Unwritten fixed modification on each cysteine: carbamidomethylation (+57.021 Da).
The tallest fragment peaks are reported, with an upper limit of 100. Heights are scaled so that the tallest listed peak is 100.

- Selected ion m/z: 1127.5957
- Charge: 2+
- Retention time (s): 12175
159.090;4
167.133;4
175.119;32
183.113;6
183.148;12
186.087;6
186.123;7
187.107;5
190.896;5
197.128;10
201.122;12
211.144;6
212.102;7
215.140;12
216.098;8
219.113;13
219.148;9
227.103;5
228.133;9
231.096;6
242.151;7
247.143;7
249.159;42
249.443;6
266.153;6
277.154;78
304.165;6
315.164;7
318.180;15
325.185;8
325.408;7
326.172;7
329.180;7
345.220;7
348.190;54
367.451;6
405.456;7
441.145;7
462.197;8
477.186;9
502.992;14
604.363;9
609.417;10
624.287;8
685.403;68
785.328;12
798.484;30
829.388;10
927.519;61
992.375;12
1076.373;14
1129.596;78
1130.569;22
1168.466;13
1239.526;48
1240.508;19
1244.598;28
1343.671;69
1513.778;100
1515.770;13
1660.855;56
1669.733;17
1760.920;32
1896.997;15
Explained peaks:
175.119 y1
685.403 y6
798.484 y7
927.519 y8
1129.596 y10
1244.598 y11
1343.671 y12
1513.778 y14
1660.855 y15
277.154 b2
348.190 b3
249.159 a2
183.148 int LP-CO
187.107 int VS
211.144 int LP
219.113 int AF
219.148 int FV-CO
228.133 int LN
247.143 int FV
304.165 int VFG
318.180 int AFV
325.185 int PLN
Match: YLAFVFGIVDSDELPLNVSR
ID confidence: almost certain, 99%
Calculated mass: 2253.1681 Da
Cleavages seen: 11 of 19
Observed mass: 2253.177 Da
Residues the ladder does not order: Y1-L2, F4-V5, G7-I8, S11-D12, P15-S19

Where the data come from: Material from Schistosoma mansoni was analysed. For digestion, trypsin was used.